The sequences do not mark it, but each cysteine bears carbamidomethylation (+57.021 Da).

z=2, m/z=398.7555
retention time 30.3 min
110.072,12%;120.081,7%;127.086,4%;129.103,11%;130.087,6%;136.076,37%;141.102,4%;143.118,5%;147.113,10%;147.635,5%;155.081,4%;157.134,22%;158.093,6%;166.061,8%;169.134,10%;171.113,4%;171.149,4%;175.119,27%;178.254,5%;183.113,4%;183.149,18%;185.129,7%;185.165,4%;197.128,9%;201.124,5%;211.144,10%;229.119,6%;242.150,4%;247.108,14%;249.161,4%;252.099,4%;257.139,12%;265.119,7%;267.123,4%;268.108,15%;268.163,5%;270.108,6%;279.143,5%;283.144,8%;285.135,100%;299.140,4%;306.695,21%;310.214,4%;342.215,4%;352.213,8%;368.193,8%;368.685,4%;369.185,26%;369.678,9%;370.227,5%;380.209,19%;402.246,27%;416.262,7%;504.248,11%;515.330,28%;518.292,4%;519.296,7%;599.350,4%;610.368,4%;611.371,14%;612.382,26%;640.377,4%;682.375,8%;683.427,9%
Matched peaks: 175.119 = y1, 402.246 = y3, 515.330 = y4, 612.382 = y5, 306.695 = y5²⁺, 683.427 = y6, 342.215 = y6²⁺, 185.129 = b2, 158.093 = y1-NH3, 157.134 = a2
Putative peptide: LAPLINR (confidence 98%)
Modifications: none; Error: -0.3 ppm; Observed mass: 795.496 Da; Order not fixed by the main ion series: I5-N6

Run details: Sample species: Moorella thermoacetica ATCC 39073. Sample conditions: strain: ATCC 39073. Digestion protease: trypsin. Instrument and fragmentation method: Orbitrap Fusion Lumos, HCD.